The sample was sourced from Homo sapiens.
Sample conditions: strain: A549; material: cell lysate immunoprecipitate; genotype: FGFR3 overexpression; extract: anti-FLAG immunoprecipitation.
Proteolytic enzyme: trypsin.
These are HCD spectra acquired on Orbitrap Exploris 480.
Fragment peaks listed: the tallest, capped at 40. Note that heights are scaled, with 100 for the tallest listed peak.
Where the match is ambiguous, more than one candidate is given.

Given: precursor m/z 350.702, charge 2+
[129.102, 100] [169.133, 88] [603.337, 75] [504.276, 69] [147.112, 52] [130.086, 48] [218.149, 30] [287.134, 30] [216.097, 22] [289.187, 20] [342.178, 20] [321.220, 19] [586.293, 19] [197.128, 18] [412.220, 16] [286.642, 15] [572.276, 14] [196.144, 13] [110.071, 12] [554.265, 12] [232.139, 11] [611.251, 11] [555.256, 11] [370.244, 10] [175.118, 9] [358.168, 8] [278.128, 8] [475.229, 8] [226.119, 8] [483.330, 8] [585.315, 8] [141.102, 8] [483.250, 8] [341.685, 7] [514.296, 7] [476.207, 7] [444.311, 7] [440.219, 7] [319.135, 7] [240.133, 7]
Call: PVSQAAK (98%)
PTMs: none; Formula: C30H53N9O10; Explained intensity: 58%; Backbone bonds with an ion: 4 of 6; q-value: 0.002; Precursor neutral mass: 699.389 Da; Specificity: one end was not made by the enzyme
Fragment assignments: 147.112 [y1], 218.149 [y2], 289.187 [y3], 504.276 [y5], 197.128 [b2], 412.220 [b4], 483.250 [b5], 129.102 [y1-H2O], 130.086 [y1-NH3], 169.133 [a2], 216.097 [SQ internal], 287.134 [SQA internal]